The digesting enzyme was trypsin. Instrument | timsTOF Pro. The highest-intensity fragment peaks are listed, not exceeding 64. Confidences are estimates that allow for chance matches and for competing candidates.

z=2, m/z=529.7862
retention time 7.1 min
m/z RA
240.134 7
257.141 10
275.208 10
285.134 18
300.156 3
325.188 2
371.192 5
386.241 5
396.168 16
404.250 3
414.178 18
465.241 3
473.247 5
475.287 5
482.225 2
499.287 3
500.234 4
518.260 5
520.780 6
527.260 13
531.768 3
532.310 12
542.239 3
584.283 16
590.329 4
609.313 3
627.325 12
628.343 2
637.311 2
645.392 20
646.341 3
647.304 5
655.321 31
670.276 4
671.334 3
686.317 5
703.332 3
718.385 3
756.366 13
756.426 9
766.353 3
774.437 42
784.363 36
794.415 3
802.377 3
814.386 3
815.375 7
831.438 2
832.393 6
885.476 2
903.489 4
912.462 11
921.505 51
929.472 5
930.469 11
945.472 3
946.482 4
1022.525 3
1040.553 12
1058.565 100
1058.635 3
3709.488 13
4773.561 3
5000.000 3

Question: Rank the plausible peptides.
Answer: HFELGAEKK
Estimated probability: 99%

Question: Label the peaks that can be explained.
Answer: 257.141 a2, 275.208 y2, 285.134 b2, 300.156 int(ELG), 371.192 int(ELGA), 386.241 y3-H2O, 396.168 b3-H2O, 404.250 y3, 414.178 b3, 475.287 y4, 520.780 precursor-H2O++, 527.260 b4, 532.310 y5, 584.283 b5, 627.325 a6, 637.311 b6-H2O, 645.392 y6, 655.321 b6, 756.366 a7, 756.426 y7-H2O, 766.353 b7-H2O, 774.437 y7, 784.363 b7, 903.489 y8-H2O, 912.462 b8, 921.505 y8, 1058.565 precursor